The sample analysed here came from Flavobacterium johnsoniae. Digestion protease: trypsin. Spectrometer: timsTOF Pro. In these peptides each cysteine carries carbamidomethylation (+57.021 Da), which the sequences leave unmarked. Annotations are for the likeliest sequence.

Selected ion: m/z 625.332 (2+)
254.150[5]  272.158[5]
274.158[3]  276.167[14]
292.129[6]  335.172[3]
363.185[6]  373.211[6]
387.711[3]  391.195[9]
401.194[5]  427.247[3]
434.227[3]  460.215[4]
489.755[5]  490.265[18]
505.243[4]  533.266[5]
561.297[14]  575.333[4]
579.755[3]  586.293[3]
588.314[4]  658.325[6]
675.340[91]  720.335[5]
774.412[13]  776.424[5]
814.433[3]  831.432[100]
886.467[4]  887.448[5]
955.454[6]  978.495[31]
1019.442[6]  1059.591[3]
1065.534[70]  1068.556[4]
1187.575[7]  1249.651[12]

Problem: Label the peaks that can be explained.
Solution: 254.15 -> b3-H2O; 272.16 -> b3; 276.17 -> y2; 292.13 -> internal-SFG; 387.71 -> y7++; 391.20 -> y3; 489.76 -> y9++; 490.27 -> y4; 533.27 -> y10++; 561.30 -> y5; 658.33 -> y6-NH3; 675.34 -> y6; 774.41 -> y7; 831.43 -> y8; 978.50 -> y9; 1065.53 -> y10; 1249.65 -> parent

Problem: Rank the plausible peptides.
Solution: AISFGVNAVDTR
Confidence in the match: 0.99

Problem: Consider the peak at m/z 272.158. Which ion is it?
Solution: Identity of m/z 272.158: b3 - the first 3 residues (AIS), charge 1+.

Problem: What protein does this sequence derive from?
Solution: Thrombospondin type 3 repeat-containing protein (SAMN05444388_109118, A0A1M5S404), residues 29 to 40 (other genes whose proteins hold it: 2).

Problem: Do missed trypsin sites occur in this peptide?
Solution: Missed sites: 0.

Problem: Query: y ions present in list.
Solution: y2, y3, y4, y5, y6, y7, y8, y9 and y10.